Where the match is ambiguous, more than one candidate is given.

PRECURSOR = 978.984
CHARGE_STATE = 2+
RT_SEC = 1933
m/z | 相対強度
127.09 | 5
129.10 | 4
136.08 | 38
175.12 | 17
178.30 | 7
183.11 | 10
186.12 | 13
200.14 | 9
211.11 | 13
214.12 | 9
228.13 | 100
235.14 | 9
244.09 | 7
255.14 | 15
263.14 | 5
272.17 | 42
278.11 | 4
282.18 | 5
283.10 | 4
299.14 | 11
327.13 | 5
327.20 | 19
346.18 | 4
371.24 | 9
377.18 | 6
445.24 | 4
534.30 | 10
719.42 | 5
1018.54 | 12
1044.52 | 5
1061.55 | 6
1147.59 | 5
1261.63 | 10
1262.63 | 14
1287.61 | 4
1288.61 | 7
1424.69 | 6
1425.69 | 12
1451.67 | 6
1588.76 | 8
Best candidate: no peptide assigned
Observed mass: 1955.953 Da

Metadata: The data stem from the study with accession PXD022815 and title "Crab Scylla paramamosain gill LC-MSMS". Taxon: Scylla paramamosain. Gill proteins extracted with 8 M urea and sonication, cleaned up, separated by SDS-PAGE in five fractions, in-gel trypsin digestion, fractions pooled; C18 nanoLC with 194 min gradient on Orbitrap Fusion Lumos, DDA HCD; MaxQuant LFQ. The digesting enzyme was trypsin. Fragmentation: HCD; instrument: Orbitrap Fusion Lumos.